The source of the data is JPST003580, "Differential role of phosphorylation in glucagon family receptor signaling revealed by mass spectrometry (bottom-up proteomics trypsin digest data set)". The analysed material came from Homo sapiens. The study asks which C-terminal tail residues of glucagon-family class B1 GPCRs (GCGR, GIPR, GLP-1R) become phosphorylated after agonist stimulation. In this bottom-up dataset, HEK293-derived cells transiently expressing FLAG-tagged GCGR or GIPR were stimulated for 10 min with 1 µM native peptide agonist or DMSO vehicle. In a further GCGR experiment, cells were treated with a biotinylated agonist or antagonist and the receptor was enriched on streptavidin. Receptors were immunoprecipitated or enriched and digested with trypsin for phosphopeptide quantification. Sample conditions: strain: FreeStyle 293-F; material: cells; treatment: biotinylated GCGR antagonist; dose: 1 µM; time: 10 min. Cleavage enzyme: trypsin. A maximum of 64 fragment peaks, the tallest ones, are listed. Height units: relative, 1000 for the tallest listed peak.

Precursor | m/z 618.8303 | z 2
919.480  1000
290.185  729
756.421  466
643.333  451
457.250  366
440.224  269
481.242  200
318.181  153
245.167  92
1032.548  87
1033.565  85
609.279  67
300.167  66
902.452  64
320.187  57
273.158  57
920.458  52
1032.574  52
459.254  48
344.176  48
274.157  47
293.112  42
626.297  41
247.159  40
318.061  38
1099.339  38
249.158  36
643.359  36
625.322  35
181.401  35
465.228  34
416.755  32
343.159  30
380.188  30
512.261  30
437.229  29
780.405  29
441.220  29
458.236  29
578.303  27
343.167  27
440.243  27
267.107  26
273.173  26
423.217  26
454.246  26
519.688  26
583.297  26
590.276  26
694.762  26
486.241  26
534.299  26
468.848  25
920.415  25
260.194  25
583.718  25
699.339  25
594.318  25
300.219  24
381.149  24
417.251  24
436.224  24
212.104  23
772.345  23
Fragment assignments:
- y4, 457.250
- y5 +W, 643.333
- y6 +I, 756.421
- y7 +Y, 919.480
- y8 +L, 1032.574
- b2 +[Carbamidomethyl]-FL, 318.181
- b3 +Y, 481.242
- b4 +I, 594.318
- b5 +W, 780.405
- y3-NH3, 343.167
- y4-NH3, 440.224
- y5-NH3, 626.297
- y7-NH3, 902.452
- b2-H2O, 300.167
- a2, 290.185
- PN internal, 212.104
Top candidate: [Carbamidomethyl]-FLYIWPNAR - 0.85
Mods: carbamidomethylation on the N-terminus
Chemical formula: C61H85N15O13
Calculated mass: 1235.6451 Da
Mass error: +0.7 ppm
Explained intensity: 69%
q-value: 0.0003
Species: Homo sapiens